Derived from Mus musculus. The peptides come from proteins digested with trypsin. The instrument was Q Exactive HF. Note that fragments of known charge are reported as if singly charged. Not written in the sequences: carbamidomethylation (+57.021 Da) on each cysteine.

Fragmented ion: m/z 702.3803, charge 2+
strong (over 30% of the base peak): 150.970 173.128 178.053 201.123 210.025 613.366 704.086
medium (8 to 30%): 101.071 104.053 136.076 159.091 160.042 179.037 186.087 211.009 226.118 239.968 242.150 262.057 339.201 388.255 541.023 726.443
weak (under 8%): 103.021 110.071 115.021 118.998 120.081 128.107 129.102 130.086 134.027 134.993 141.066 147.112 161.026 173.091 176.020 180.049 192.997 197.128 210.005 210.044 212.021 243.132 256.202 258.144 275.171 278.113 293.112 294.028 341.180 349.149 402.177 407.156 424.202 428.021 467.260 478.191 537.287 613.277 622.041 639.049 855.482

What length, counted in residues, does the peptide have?
12 residues.

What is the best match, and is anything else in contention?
{"TVANYEIPQLQK": 0.99}

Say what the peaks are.
101.071 = Q immonium | 129.102 = y1-H2O | 130.086 = y1-NH3 | 136.076 = Y immonium | 147.112 = y1 | 173.128 = a2 | 201.123 = b2 | 258.144 = y2-NH3 | 275.171 = y2 | 339.201 = int(IPQ) | 349.149 = int(ANY) | 388.255 = y3 | 407.156 = int(NYE) | 467.260 = int(PQLQ) | 478.191 = int(ANYE) | 613.366 = y5 | 726.443 = y6

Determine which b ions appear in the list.
b2.

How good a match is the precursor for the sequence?
Calc. m/z 702.3801, error +0.3 ppm.

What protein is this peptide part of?
Piwi-like protein 2 (Piwil2, Q8CDG1), residues 822 to 833.

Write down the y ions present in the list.
y1, y2, y3, y5 and y6.